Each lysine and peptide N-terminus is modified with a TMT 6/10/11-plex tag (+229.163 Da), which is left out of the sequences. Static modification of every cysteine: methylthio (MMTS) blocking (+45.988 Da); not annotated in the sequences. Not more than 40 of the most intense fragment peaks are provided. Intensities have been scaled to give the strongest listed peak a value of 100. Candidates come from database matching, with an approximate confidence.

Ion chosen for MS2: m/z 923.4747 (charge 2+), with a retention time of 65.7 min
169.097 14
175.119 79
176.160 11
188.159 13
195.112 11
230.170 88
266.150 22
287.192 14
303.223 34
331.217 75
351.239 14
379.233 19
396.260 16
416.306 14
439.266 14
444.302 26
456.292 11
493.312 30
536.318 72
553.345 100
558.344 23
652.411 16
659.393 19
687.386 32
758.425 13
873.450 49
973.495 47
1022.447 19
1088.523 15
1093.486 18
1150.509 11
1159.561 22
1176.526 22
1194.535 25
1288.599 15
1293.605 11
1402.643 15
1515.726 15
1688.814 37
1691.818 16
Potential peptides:
#1 TLNEADCATVPPAIR: 99%
Error: +1.1 ppm
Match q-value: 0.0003
Species: Oryctolagus cuniculus
Measured neutral mass: 1844.935 Da
Peak labels:
y1	175.12
y4	456.29
y5	553.35
y6	652.41
y9	973.50
y10	1088.52
y11	1159.56
y12	1288.60
y13	1402.64
y14	1515.73
b1	331.22
b2	444.30
b3	558.34
b4	687.39
b5	758.43
b6	873.45
b7	1022.45
b8	1093.49
b9	1194.54
b10	1293.61
y4-17	439.27
y5-17	536.32
b9-18	1176.53
a1	303.22
a2	416.31
a4	659.39
PA internal	169.10
PP internal	195.11
PPA internal	266.15
PPAI internal	379.23
whole tag	230.17

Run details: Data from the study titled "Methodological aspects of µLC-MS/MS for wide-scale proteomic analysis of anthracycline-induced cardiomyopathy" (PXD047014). Taxonomy: Oryctolagus cuniculus. Experimental condition: strain: New Zealand White; material: left ventricular myocardium; tmt channels: daunorubicin-treated and saline control, 3 animals each. Protease for the digest: trypsin. These are HCD spectra acquired on Q Exactive.